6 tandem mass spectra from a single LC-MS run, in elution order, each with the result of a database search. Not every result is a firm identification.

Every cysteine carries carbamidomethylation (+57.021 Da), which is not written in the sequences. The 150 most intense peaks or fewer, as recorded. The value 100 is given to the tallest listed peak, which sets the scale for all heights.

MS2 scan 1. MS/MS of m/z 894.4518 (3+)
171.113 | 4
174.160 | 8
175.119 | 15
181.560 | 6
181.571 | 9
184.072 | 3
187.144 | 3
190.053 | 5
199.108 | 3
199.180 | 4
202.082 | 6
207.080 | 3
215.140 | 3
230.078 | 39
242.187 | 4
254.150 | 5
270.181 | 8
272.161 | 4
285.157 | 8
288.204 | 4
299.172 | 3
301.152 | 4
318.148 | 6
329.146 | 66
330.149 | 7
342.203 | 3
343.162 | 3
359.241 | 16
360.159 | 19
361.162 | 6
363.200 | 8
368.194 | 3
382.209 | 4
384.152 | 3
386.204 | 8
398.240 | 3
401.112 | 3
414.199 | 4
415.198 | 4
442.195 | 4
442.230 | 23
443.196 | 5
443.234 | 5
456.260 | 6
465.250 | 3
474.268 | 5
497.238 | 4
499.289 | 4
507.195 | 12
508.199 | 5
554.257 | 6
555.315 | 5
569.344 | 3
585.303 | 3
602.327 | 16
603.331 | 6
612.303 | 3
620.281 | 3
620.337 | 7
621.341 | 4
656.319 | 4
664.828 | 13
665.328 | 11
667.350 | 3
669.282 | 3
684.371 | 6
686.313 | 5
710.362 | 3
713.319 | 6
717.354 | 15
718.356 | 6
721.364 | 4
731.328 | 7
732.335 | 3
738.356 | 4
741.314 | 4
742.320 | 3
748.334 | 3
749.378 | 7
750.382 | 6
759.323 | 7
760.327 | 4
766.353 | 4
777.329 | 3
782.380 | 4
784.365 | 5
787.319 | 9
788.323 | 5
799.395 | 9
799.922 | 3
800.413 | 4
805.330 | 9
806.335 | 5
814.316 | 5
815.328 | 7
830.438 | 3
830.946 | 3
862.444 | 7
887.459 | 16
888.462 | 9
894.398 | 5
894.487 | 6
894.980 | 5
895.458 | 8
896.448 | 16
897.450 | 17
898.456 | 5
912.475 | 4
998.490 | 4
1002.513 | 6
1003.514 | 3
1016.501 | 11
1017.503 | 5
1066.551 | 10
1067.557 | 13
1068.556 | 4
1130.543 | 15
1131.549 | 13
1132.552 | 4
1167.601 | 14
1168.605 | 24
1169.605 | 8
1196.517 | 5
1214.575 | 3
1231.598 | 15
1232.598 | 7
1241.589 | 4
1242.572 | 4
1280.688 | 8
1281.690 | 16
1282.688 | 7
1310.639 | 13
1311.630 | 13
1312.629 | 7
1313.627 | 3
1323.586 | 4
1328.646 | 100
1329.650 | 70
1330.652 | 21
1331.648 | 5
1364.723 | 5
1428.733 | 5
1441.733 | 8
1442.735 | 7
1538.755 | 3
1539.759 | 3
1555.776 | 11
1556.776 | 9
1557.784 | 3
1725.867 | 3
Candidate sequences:
- NDVLIDANTK(+42.01)NLPTNEK(+42.01)DQDAIR - fairly confident
Residues the ladder does not order: N1-D2, D6-T9
Explained peaks:
175.119: y1
288.204: y2
359.241: y3
474.268: y4
602.327: y5
717.354: y6
887.459: y7
1016.501: y8
1130.543: y9
1231.598: y10
1328.646: y11
664.828: y11 2+
1441.733: y12
721.364: y12 2+
1555.776: y13
1725.867: y14
230.078: b2
329.146: b3
442.230: b4
555.315: b5
456.260: y4-H2O
585.303: y5-NH3
998.490: y8-H2O
1214.575: y10-NH3
1310.639: y11-H2O
1311.630: y11-NH3
656.319: y11-NH3 2+
1538.755: y13-NH3
612.303: b11-NH3 2+
202.082: a2
301.152: a3
171.113: internal PT-CO
199.108: internal PT
254.150: internal TK(+42.01)-H2O
272.161: internal TK(+42.01)
285.157: internal K(+42.01)N
342.203: internal LID
368.194: internal NTK(+42.01)-H2O
386.204: internal NTK(+42.01)
398.240: internal K(+42.01)NL
414.199: internal NEK(+42.01)
442.195: internal PTNE
499.289: internal TK(+42.01)NL
330.149: b3 isotope
443.234: b4 isotope
603.331: y5 isotope
665.328: y11 2+ isotope
718.356: y6 isotope
888.462: y7 isotope
1017.503: y8 isotope
1131.549: y9 isotope
1132.552: y9 2nd isotope
1232.598: y10 isotope
1312.629: y11-NH3 isotope
1313.627: y11-NH3 2nd isotope
1329.650: y11 isotope
1330.652: y11 2nd isotope
1331.648: y11 3rd isotope
1442.735: y12 isotope
1539.759: y13-NH3 isotope
1556.776: y13 isotope
1557.784: y13 2nd isotope

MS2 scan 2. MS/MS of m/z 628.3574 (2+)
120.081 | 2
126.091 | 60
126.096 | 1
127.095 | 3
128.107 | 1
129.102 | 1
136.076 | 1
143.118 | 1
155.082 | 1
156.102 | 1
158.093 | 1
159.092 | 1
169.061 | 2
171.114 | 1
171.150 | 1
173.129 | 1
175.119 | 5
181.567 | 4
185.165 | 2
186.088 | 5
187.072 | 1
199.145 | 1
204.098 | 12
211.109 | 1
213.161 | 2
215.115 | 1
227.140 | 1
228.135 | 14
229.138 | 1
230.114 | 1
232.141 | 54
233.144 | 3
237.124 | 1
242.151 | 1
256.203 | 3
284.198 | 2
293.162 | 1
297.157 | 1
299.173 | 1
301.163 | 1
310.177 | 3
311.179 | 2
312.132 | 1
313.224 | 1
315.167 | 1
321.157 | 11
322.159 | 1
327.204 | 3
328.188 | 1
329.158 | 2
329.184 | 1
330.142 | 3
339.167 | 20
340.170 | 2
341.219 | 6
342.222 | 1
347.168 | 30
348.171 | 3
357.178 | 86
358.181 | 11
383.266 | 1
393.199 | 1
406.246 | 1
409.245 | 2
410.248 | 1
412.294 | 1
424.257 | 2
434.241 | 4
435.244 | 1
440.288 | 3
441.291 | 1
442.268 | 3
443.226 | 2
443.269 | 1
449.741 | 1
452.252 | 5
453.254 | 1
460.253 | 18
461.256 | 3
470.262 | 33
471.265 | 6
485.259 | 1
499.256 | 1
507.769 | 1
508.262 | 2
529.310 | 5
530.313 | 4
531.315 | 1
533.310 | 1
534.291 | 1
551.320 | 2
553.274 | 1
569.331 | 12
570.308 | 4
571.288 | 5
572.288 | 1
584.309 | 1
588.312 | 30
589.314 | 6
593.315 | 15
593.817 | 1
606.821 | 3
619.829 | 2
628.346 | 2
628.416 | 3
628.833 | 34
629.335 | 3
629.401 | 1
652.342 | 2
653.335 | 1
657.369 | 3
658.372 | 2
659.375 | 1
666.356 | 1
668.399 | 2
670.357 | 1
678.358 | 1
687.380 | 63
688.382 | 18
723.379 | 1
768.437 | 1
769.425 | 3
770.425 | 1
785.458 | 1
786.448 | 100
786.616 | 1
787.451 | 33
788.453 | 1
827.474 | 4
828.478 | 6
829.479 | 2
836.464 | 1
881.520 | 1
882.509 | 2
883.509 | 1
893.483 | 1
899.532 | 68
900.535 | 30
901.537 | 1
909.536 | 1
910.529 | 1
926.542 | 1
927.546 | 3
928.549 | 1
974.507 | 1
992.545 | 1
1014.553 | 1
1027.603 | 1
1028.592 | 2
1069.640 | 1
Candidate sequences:
- LNELKQGK(+42.01)NK(+42.01) - doubtful
- LNELK(+42.01)QGK(+42.01)NK - doubtful
- LNELK(+42.01)QGKNK(+42.01) - doubtful
Explained peaks (first sequence):
786.448: y6
899.532: y7
228.135: b2
357.178: b3
470.262: b4
171.114: y1-H2O
769.425: y6-NH3
882.509: y7-NH3
211.109: b2-NH3
339.167: b3-H2O
452.252: b4-H2O
329.184: a3
442.268: a4
158.093: internal QG-CO
186.088: internal QG
126.091: K(ac)-NH3 immonium
143.118: K(ac) immonium
127.095: K(ac)-NH3 immonium isotope
229.138: b2 isotope
340.170: b3-H2O isotope
358.181: b3 isotope
443.269: a4 isotope
453.254: b4-H2O isotope
471.265: b4 isotope
770.425: y6-NH3 isotope
787.451: y6 isotope
788.453: y6 2nd isotope
883.509: y7-NH3 isotope
900.535: y7 isotope
901.537: y7 2nd isotope

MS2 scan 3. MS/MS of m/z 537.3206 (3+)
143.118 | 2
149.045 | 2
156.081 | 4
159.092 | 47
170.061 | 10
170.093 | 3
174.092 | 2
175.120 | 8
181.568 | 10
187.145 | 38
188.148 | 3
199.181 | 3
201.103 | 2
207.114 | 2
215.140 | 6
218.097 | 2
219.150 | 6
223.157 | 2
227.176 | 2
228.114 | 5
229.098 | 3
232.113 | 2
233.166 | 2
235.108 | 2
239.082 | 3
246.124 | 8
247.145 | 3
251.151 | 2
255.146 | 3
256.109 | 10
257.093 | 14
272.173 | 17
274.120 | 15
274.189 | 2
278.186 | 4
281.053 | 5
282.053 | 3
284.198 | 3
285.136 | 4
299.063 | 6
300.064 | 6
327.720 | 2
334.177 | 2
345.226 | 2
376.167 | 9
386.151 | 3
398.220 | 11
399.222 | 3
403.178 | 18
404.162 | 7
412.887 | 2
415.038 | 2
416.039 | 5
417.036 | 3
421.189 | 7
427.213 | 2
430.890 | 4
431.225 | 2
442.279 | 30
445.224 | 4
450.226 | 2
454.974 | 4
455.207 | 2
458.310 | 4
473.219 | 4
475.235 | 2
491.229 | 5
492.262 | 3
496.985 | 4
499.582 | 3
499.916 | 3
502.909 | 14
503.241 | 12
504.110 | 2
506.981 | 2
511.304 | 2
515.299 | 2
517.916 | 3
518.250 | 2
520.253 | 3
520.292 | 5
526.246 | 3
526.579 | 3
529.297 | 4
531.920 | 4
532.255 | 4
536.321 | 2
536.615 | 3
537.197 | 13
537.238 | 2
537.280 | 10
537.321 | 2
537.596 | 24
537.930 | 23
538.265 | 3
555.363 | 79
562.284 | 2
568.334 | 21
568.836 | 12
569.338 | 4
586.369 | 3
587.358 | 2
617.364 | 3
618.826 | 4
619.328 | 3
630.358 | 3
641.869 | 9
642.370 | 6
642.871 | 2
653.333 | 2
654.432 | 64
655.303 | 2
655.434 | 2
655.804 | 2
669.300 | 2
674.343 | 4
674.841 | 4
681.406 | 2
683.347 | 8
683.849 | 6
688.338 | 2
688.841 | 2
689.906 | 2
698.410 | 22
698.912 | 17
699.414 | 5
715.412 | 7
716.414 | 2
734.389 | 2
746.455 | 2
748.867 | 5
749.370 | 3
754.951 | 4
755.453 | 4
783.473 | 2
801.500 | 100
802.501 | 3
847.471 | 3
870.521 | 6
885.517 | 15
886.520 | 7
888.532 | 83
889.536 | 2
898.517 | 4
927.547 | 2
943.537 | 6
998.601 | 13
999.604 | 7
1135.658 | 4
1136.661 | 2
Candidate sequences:
- TLLFHIK(+42.01)EQIK(+42.01)R - fairly confident
Residues the ladder does not order: none
Explained peaks:
175.120: y1
345.226: y2
458.310: y3
586.369: y4
715.412: y5
885.517: y6
998.601: y7
1135.658: y8
568.334: y8 2+
641.869: y9 2+
698.410: y10 2+
754.951: y11 2+
215.140: b2
187.145: a2
537.321: prec 3+
143.118: K(ac) immonium
188.148: a2 isotope
568.836: y8 2+ isotope
569.338: y8 2+ 2nd isotope
642.370: y9 2+ isotope
642.871: y9 2+ 2nd isotope
698.912: y10 2+ isotope
699.414: y10 2+ 2nd isotope
716.414: y5 isotope
755.453: y11 2+ isotope
886.520: y6 isotope
999.604: y7 isotope
1136.661: y8 isotope

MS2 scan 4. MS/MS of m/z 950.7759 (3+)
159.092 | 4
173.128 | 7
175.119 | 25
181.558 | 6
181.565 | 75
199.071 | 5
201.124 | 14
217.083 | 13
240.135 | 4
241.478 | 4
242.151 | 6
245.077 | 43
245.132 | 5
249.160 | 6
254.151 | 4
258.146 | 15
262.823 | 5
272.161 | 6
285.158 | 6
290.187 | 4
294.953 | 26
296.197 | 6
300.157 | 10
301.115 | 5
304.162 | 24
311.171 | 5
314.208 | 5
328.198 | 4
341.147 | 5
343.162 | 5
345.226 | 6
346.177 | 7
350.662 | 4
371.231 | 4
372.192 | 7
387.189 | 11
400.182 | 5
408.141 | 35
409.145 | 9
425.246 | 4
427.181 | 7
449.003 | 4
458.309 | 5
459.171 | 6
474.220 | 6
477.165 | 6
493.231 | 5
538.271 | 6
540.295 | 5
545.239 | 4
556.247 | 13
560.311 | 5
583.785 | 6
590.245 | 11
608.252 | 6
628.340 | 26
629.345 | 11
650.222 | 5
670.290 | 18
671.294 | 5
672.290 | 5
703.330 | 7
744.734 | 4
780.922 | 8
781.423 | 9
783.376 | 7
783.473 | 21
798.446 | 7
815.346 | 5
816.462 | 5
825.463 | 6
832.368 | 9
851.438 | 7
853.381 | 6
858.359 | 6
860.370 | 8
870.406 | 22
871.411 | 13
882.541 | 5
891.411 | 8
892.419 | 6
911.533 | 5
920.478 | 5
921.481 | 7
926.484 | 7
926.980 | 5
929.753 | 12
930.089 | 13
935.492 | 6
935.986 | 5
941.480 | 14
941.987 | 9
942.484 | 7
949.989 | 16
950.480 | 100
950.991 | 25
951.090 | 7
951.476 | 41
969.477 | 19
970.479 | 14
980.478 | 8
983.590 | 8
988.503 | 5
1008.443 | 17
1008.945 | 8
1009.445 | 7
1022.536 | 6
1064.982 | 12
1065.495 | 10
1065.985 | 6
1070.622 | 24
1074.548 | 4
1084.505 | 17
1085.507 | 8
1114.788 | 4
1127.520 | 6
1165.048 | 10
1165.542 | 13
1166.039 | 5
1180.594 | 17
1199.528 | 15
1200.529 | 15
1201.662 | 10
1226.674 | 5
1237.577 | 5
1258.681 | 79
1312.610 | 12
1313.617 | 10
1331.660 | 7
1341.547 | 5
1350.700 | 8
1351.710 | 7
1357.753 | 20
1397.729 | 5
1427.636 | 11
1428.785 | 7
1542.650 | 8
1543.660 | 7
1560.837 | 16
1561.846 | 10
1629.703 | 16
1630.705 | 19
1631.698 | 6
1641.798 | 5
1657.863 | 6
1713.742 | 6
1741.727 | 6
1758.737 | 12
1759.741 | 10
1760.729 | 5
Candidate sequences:
- DEYISIISK(+42.01)ESDDLDDVSLNHDER selected as M+1 - confident
Residues the ladder does not order: D1-E2, S8-K9, H21-D22
Explained peaks:
175.119: y1
304.162: y2
556.247: y4
670.290: y5
783.376: y6
870.406: y7
969.477: y8
1084.505: y9
1199.528: y10
1312.610: y11
1427.636: y12
1542.650: y13
1629.703: y14
815.346: y14 2+
1758.737: y15
1008.443: y17 2+
1064.982: y18 2+
1165.048: y20 2+
245.077: b2
408.141: b3
608.252: b5
853.381: y7-NH3
1741.727: y15-NH3
590.245: b5-H2O
703.330: b6-H2O
1074.548: b9-NH3
217.083: a2
296.197: internal ISI-H2O
314.208: internal ISI
371.231: internal ISK(+42.01)
387.189: internal SK(+42.01)E
459.171: internal DDLD
474.220: internal SK(+42.01)ES
493.231: internal EYIS
409.145: b3 isotope
671.294: y5 isotope
871.411: y7 isotope
970.479: y8 isotope
1008.945: y17 2+ isotope
1009.445: y17 2+ 2nd isotope
1085.507: y9 isotope
1165.542: y20 2+ isotope
1166.039: y20 2+ 2nd isotope
1200.529: y10 isotope
1313.617: y11 isotope
1543.660: y13 isotope
1630.705: y14 isotope
1631.698: y14 2nd isotope
1759.741: y15 isotope

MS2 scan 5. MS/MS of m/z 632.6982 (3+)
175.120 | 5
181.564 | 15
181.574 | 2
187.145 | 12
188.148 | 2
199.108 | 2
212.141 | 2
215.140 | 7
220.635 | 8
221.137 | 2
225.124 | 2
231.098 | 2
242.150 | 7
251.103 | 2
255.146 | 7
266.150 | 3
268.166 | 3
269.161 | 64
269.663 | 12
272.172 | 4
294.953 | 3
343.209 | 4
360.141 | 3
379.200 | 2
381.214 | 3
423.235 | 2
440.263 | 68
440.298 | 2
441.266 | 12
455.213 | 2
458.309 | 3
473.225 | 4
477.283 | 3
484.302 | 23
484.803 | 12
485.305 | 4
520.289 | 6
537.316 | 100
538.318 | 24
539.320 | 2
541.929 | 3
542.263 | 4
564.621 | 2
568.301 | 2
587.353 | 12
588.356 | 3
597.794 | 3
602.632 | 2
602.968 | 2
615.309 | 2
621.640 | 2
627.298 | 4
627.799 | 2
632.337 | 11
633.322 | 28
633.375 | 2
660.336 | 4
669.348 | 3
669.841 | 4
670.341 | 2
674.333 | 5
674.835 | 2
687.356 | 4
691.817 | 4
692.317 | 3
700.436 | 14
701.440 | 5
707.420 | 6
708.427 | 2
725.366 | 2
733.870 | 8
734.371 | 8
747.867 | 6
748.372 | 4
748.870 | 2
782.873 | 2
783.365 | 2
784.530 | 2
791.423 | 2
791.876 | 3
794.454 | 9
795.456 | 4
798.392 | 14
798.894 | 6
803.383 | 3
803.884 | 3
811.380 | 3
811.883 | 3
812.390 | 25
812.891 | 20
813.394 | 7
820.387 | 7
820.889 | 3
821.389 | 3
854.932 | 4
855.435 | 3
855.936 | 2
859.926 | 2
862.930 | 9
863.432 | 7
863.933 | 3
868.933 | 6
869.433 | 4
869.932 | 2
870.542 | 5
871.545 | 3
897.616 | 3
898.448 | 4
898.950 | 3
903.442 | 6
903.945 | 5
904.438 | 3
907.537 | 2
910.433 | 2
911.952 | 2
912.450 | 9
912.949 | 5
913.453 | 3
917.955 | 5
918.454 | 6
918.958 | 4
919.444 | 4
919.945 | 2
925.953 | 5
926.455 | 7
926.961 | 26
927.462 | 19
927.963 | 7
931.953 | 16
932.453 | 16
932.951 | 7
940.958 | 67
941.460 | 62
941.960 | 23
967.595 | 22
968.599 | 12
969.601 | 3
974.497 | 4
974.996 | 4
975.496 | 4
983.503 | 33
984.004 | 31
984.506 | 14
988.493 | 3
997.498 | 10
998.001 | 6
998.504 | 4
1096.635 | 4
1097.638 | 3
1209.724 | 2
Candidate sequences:
- TLLTEEIEPK(+42.01)LEK(+42.01)LR - tentative
Explained peaks:
175.120: y1
458.309: y3
587.353: y4
700.436: y5
870.542: y6
967.595: y7
484.302: y7 2+
1096.635: y8
1209.724: y9
215.140: b2
687.356: b6
440.298: y3-H2O
669.348: b6-H2O
187.145: a2
188.148: a2 isotope
484.803: y7 2+ isotope
485.305: y7 2+ 2nd isotope
588.356: y4 isotope
701.440: y5 isotope
871.545: y6 isotope
968.599: y7 isotope
969.601: y7 2nd isotope
1097.638: y8 isotope

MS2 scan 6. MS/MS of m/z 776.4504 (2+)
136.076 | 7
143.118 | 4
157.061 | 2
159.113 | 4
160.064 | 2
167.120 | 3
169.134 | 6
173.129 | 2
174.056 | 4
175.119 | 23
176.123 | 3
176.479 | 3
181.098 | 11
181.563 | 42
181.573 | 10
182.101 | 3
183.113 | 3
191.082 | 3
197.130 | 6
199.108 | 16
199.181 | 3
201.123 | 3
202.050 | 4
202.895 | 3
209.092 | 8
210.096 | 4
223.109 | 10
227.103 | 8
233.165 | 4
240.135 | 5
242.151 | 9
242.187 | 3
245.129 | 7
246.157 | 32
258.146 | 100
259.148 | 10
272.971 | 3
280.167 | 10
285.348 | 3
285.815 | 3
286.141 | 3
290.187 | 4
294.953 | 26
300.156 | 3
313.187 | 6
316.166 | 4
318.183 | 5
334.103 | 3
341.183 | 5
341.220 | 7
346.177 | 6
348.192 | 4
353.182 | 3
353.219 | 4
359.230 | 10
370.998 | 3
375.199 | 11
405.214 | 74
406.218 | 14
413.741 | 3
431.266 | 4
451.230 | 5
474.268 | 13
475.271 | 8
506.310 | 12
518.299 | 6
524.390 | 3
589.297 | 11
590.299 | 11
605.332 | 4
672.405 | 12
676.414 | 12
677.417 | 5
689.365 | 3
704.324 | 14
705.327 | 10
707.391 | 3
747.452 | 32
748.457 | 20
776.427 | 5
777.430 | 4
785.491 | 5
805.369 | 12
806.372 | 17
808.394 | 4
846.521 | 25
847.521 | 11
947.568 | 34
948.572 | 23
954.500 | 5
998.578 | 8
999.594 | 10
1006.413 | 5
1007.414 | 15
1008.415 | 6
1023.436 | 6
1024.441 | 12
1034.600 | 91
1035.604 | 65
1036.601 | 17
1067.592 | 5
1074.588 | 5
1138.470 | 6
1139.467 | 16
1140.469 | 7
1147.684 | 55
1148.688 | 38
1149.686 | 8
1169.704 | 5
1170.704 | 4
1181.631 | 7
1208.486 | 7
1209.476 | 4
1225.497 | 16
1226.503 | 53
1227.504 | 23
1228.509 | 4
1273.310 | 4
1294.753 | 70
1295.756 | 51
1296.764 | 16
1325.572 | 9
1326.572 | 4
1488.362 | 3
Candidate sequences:
- SK(+42.01)FLSTVAK(+42.01)FLAR - fairly confident
Residues the ladder does not order: S1-K2, F10-L11
Explained peaks:
175.119: y1
246.157: y2
506.310: y4
676.414: y5
747.452: y6
846.521: y7
947.568: y8
1034.600: y9
1147.684: y10
1294.753: y11
258.146: b2
405.214: b3
518.299: b4
605.332: b5
240.135: b2-H2O
173.129: internal LS-CO
183.113: internal LS-H2O
201.123: internal LS
242.151: internal AK(+42.01)
290.187: internal K(+42.01)F-CO
318.183: internal K(+42.01)F
341.220: internal VAK(+42.01)
348.192: internal FLS
431.266: internal K(+42.01)FL
143.118: K(ac) immonium
176.123: y1 isotope
259.148: b2 isotope
406.218: b3 isotope
677.417: y5 isotope
748.457: y6 isotope
847.521: y7 isotope
948.572: y8 isotope
1035.604: y9 isotope
1036.601: y9 2nd isotope
1148.688: y10 isotope
1149.686: y10 2nd isotope
1295.756: y11 isotope
1296.764: y11 2nd isotope

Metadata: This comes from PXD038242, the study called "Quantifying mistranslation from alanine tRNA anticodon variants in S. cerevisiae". This one is from Saccharomyces cerevisiae. Recorded for this sample: material: cells; medium: medium lacking leucine and uracil. Proteolytic enzyme: trypsin. Fragmentation: HCD; instrument: Orbitrap Eclipse.